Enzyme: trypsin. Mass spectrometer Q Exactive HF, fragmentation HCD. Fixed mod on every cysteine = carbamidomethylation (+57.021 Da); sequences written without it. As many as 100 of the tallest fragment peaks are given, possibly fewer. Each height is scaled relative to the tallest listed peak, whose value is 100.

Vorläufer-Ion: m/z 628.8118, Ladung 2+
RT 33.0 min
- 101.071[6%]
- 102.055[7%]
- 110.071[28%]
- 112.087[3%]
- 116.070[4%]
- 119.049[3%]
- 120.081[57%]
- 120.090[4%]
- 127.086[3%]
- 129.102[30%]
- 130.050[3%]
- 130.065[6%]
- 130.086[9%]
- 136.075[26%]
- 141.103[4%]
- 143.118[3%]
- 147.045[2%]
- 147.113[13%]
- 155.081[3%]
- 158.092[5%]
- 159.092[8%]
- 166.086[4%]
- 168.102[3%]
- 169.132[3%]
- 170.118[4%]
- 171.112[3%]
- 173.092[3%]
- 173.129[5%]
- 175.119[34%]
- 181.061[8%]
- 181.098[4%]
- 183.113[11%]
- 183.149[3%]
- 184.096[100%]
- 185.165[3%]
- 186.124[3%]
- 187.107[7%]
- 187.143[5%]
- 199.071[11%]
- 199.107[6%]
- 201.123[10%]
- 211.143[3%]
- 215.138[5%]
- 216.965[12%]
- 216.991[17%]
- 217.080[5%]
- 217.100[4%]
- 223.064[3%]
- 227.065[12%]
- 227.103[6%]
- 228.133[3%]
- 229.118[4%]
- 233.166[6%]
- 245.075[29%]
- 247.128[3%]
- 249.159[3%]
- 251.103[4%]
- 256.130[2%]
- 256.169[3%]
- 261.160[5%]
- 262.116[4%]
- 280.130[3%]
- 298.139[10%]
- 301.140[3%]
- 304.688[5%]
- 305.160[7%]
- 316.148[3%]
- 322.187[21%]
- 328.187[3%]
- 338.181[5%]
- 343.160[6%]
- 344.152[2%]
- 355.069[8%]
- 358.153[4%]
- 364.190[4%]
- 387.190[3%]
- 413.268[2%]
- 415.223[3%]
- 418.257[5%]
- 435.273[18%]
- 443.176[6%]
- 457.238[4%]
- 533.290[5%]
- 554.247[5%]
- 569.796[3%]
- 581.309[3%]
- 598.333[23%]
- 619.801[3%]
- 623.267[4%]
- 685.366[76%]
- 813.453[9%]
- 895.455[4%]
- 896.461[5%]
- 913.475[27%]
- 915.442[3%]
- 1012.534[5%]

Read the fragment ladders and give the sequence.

For the precursor at m/z 628.8118 in charge state 2+, the neutral mass is 1255.609 Da.

y series, reading in from the C-terminus, initial value water plus a proton (19.018):
y1 175.119: +156.101 = R
y2 322.187: +147.068 = F
y3 435.273: +113.086 = L/I
y4 598.333: +163.060 = Y
y5 685.366: +87.033 = S
y? 913.475: +228.109 = a gap, perhaps D + L/I, or E + V, or M + P
y? 1012.534: +99.059 = V
Intact peptide (MH+) less the final y ion: 244.08 = a gap, perhaps D + E, or M(+15.99) + P

The steps fix <244.08>V<228.109>SYLFR, where a mass stands for residues that they leave open. L = Leu or Ile.

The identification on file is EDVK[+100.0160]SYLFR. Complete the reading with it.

244.08: ED, 244.070 by calculation
228.109: K[+100.0160], 228.111 by calculation
The peptide's calculated mass is 1255.608 Da.

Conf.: 99%
Peak identities: y5+ at 685.366; immonium F at 120.081; y1+ at 175.119; b2+ at 245.075; y6+ at 913.475; immonium Y at 136.075; y4+ at 598.333; y2+ at 322.187; y3+ at 435.273; b2-H2O+ at 227.065; a1+ at 102.055; y2-NH3+ at 305.160; internal LF-CO at 233.166; a2+ at 217.080; b4-H2O+ at 554.247; y7+ at 1012.534; internal LF at 261.160; y1-NH3+ at 158.092; y6-NH3+ at 896.461; internal SY at 251.103; y6++ at 457.238; y6-H2O+ at 895.455; immonium R-NH3 at 112.087; y4-NH3+ at 581.309; a3+ at 316.148; internal VK[+100.0160] at 328.187; parent-H2O++ at 619.801